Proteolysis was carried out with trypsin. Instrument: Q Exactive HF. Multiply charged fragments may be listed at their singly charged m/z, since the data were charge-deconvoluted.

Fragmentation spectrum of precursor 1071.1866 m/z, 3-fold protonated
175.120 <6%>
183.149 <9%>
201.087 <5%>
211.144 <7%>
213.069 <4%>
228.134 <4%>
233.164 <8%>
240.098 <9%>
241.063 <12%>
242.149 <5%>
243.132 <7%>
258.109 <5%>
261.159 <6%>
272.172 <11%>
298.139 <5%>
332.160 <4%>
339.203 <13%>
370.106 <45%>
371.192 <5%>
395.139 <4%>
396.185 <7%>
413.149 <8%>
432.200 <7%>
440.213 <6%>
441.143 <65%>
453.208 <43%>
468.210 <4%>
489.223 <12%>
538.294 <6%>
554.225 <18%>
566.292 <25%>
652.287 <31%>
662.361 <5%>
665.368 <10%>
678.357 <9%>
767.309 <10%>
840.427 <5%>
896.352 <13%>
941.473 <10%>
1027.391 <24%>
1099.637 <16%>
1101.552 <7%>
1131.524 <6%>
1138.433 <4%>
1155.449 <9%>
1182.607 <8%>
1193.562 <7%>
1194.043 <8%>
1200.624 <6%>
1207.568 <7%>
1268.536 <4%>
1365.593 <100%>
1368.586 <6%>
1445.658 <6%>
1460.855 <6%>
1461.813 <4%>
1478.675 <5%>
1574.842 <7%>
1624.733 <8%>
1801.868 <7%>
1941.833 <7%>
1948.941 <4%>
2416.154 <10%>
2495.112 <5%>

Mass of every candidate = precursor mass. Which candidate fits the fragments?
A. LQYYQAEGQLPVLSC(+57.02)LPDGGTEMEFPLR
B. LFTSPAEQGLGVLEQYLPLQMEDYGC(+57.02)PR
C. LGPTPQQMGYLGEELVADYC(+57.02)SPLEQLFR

It's B: LFTSPAEQGLGVLEQYLPLQMEDYGC(+57.02)PR. Matched ions (b and y): 2 for A, 15 for B and 1 for C.

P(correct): 99%
Identified fragments: y11+ 1365.593, y5+ 652.287, y8+ 1027.391, internal PLQ 339.203, y7+ 896.352, y4+ 489.223, y2+ 272.172, y6+ 767.309, y9+ 1155.449, a2+ 233.164, b12-H2O+ 1182.607, y3+ 432.200, b11+ 1101.552, b2+ 261.159, b12+ 1200.624, y1+ 175.120, y12+ 1478.675, internal LEQ 371.192, internal PAE 298.139, internal GLG 228.134, y10+ 1268.536, y9-NH3+ 1138.433